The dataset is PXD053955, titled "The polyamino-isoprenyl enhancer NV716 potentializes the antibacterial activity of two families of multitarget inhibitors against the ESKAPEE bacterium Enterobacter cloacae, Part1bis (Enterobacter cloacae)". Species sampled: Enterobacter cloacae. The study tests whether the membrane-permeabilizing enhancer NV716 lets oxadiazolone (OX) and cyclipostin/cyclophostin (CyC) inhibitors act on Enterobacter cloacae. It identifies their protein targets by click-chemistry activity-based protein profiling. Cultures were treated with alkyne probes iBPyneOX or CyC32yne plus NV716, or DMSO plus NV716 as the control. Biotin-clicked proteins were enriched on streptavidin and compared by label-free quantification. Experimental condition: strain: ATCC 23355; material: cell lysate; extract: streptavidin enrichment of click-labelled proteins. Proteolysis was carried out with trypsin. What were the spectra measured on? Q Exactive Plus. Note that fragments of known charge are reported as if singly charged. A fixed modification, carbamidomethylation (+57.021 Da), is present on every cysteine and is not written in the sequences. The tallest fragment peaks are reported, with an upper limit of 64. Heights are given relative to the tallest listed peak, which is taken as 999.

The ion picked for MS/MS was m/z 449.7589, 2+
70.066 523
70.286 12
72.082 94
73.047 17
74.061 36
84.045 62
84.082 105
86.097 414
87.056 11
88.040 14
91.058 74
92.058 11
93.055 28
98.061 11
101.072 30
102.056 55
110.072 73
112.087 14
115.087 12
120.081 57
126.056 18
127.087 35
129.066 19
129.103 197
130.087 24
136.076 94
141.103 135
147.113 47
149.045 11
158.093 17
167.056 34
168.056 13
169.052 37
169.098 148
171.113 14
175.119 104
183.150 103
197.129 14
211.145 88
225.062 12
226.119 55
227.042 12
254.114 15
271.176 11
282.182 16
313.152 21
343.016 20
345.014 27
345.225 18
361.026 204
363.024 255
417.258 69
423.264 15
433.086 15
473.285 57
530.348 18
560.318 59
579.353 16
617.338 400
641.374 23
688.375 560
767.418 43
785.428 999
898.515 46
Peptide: LPAGSGAGIR
Confidence in the match: 0.99
Alternative assignments: none close
Modified residues: none
Molecular formula: C38H67N13O12
Theoretical neutral mass: 897.5032 Da
Precursor error: +0.0 ppm
Backbone bonds with an ion: 7 of 9
Protein match: 4-diphosphocytidyl-2-C-methyl-D-erythritol kinase (ispE, A0A7H8UG61)
Protein positions: 84-93
Observed mass: 897.503 Da
Order not fixed by the main ion series: G6-A7, G8-I9
Fragment ions: immonium P = 70.066, immonium L/I = 86.097, int(AG-CO) = 101.072, immonium R-NH3 = 112.087, int(AG) = 129.066, int(PA-CO) = 141.103, y1-NH3 = 158.093, int(PA) = 169.098, int(GI) = 171.113, y1 = 175.119, a2 = 183.150, b2 = 211.145, int(PAG) = 226.119, y2-NH3 = 271.176, b3 = 282.182, int(PAGS) = 313.152, y3 = 345.225, y5 = 473.285, y6 = 560.318, y7 = 617.338, y8 = 688.375, y9-H2O = 767.418, y9 = 785.428, p = 898.515